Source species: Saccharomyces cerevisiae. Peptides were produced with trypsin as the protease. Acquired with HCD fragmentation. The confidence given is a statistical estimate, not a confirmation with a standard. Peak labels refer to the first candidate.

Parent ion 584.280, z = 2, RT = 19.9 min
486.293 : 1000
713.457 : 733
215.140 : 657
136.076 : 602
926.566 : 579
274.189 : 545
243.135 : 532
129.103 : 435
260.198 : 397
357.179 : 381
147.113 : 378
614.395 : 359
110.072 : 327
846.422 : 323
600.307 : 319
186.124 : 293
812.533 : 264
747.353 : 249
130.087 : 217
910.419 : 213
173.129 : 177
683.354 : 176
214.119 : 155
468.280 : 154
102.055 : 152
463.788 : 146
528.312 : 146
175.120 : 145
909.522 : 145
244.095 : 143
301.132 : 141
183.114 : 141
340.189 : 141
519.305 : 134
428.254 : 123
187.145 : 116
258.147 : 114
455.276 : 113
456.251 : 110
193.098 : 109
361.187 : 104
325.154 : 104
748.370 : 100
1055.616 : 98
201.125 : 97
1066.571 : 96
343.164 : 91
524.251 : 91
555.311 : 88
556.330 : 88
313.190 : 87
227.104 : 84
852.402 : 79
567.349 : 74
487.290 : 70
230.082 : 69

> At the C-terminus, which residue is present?
Arginine (R).

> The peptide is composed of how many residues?
Residue count: 10.

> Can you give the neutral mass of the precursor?
Applying (m/z − 1.00728) × 2 yields 1166.545 Da.

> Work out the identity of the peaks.
y1 175.12, y2 274.19, y5 600.31, y6 747.35, y7 910.42, b3 258.15, y6-CH4SO 683.35, y7-CH4SO 846.42, imm(Y) 136.08

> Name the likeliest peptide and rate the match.
1. SGIYM[Oxidation]NPDVR | 99%
Apparently also in the isolation window: LENVVKPEIK, charge 2, m/z 584.85; its peaks: y1 147.11, b2 243.14, y2 260.20, b3 357.18, b4 456.25, y4 486.29, y5 614.40, y6 713.46, y7 812.53, y9 1055.62